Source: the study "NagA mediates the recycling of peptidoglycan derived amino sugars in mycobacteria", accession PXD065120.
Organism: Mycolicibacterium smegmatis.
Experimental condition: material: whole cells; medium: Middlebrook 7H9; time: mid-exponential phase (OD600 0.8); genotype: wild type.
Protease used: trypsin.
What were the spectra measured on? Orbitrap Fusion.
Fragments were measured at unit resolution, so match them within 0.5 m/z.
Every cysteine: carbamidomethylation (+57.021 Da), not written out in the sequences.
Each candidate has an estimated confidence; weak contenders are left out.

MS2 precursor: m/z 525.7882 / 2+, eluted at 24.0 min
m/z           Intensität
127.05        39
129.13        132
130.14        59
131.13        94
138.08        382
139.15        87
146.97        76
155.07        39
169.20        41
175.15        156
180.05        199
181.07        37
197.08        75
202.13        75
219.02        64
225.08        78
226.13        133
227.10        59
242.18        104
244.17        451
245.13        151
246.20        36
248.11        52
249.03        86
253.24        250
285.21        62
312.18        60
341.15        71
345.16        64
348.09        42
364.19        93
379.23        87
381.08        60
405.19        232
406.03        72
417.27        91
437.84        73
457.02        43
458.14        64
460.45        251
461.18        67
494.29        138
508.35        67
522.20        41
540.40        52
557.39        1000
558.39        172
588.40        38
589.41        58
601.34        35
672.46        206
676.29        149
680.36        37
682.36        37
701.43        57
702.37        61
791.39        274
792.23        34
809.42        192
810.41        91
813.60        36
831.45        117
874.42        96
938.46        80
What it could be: {"IQHDPLTAR": "99%"}
Mass error: +0.1 ppm | Matched intensity: 42% | Bond coverage: 5 of 8 | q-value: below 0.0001 | Stretches of unproven order: I1-Q2, P5-T7
Peaks accounted for:
175.15	y1 +R
246.20	y2 +A
557.39	y5 +PLT
672.46	y6 +D
809.42	y7 +H
405.19	y7^2
242.18	b2 +IQ
379.23	b3 +H
494.29	b4 +D
540.40	y5-17
791.39	y7-18
225.08	b2-17
460.45	y4 or y8-18^2
558.39	y5 isotope
792.23	y7-18 isotope
810.41	y7 isotope